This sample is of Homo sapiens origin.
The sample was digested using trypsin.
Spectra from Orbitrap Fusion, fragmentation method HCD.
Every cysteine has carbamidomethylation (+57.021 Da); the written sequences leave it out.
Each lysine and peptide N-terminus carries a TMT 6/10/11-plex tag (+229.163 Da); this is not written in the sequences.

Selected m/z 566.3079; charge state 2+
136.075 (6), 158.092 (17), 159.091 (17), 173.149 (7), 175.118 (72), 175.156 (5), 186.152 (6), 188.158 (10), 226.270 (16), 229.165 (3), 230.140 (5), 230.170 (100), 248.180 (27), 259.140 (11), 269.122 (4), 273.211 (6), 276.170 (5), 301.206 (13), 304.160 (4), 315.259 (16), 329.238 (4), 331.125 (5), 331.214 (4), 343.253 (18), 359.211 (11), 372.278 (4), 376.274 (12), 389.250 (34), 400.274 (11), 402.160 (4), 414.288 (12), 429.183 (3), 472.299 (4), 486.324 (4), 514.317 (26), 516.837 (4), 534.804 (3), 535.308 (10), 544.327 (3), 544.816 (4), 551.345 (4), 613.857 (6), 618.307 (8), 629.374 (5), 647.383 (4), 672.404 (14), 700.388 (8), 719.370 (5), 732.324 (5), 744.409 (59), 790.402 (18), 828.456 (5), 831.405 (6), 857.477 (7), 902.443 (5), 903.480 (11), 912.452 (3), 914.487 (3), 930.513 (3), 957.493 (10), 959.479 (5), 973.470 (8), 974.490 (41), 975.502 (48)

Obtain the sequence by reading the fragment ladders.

The precursor ion (m/z 566.3079, charge 2+) has a neutral mass of 1130.601 Da.

Series: y; read from: C-terminus; start: water plus a proton (19.018):
y1 175.118: +156.100 = R
y2 304.160: +129.042 = E
y ion 831.405: +527.245 = a gap that this step does not resolve
Subtract the last y ion from the whole peptide (MH+): 300.20 = A with the terminal +229.16

Reading the b ions from the N-terminus, with a proton (1.007) as the start:
b1 301.206: +300.199 = A with the terminal +229.16
b2 400.274: +99.068 = V
b3 514.317: +114.043 = N
b4 700.388: +186.071 = W
b5 828.456: +128.068 = Q
b6 957.493: +129.037 = E
Interval from the last b ion to the full peptide (MH+ less H2O): 156.10 = R

The matching sequence is AVNWQER, which has a calculated mass of 1130.604 Da.

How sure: 98%
Fragment matches:
m/z 158.092: y1-NH3
m/z 159.091: W immonium
m/z 175.118: y1
m/z 230.170: intact tag
m/z 273.211: a1
m/z 301.206: b1
m/z 304.160: y2
m/z 372.278: a2
m/z 400.274: b2
m/z 429.183: internal NWQ
m/z 486.324: a3
m/z 514.317: b3
m/z 672.404: a4
m/z 700.388: b4
m/z 828.456: b5
m/z 831.405: y6
m/z 957.493: b6